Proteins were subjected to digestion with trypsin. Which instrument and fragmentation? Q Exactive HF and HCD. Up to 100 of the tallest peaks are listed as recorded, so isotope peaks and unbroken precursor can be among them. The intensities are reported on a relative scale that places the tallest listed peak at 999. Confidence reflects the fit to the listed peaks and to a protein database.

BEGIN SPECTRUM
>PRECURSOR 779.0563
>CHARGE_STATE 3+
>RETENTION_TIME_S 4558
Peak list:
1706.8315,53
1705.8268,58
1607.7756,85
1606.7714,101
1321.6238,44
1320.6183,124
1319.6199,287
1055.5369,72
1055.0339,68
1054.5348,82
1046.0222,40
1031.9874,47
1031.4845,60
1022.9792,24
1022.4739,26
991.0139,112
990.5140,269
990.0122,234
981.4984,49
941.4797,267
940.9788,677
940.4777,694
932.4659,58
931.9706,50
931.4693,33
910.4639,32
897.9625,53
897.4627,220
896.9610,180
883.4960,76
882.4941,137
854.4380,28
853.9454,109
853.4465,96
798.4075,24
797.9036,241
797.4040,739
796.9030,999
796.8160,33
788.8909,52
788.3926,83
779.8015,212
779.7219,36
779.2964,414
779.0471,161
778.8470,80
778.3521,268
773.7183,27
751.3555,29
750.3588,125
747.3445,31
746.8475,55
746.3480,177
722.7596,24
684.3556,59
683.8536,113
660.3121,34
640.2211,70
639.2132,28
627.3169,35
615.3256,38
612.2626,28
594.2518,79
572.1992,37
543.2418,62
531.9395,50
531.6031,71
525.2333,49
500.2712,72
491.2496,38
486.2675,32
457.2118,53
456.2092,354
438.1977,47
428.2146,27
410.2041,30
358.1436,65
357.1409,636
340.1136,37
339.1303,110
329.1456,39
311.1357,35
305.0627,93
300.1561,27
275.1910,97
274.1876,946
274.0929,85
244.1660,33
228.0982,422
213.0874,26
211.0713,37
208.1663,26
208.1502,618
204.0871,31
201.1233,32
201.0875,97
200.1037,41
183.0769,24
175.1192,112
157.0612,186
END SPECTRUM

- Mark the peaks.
  175.1192 is y1 | 274.1876 is y2 | 486.2675 is y4 | 615.3256 is y10^2 | 683.8536 is y11^2 | 796.9030 is y13^2 | 853.4465 is y14^2 | 896.9610 is y15^2 | 940.4777 is y16^2 | 990.0122 is y17^2 | 1054.5348 is y18^2 | 157.0612 is b1 | 228.0982 is b2 | 357.1409 is b3 | 456.2092 is b4 | 543.2418 is b5 | 1031.4845 is b18^2 | 788.3926 is y13-NH3^2 | 931.4693 is y16-H2O^2 | 931.9706 is y16-NH3^2 | 981.4984 is y17-NH3^2 | 1046.0222 is y18-NH3^2 | 211.0713 is b2-NH3 | 339.1303 is b3-H2O | 340.1136 is b3-NH3 | 438.1977 is b4-H2O | 525.2333 is b5-H2O | 612.2626 is b6-H2O | 1022.4739 is b18-H2O^2 | 200.1037 is a2 | 329.1456 is a3 | 428.2146 is a4 | 183.0769 is internal AE-H2O | 201.0875 is internal AE | 201.1233 is internal SI | 213.0874 is internal PD | 300.1561 is internal AEV | 275.1910 is y2 isotope | 358.1436 is b3 isotope | 457.2118 is b4 isotope | 684.3556 is y11^2 isotope | 788.8909 is y13-NH3^2 isotope | 797.4040 is y13^2 isotope | 797.9036 is y13^2 2nd isotope | 798.4075 is y13^2 3rd isotope | 853.9454 is y14^2 isotope | 897.4627 is y15^2 isotope | 897.9625 is y15^2 2nd isotope | 932.4659 is y16-NH3^2 isotope | 940.9788 is y16^2 isotope | 941.4797 is y16^2 2nd isotope | 990.5140 is y17^2 isotope | 991.0139 is y17^2 2nd isotope | 1022.9792 is b18-H2O^2 isotope | 1031.9874 is b18^2 isotope | 1055.0339 is y18^2 isotope | 1055.5369 is y18^2 2nd isotope

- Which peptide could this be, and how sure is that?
  (+27.99)-QAEVSSIPEHLTNC(+57.02)VRPDVR, probability 90%

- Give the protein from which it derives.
  Autotaxin (Enpp2, Q9R1E6), residues 638 to 657.

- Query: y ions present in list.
  y1, y2, y4, y10, y11, y13, y14, y15, y16, y17 and y18.

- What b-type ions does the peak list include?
  b1, b2, b3, b4, b5 and b18.

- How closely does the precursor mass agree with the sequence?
  m/z (calc) = 779.0535; error = +3.6 ppm.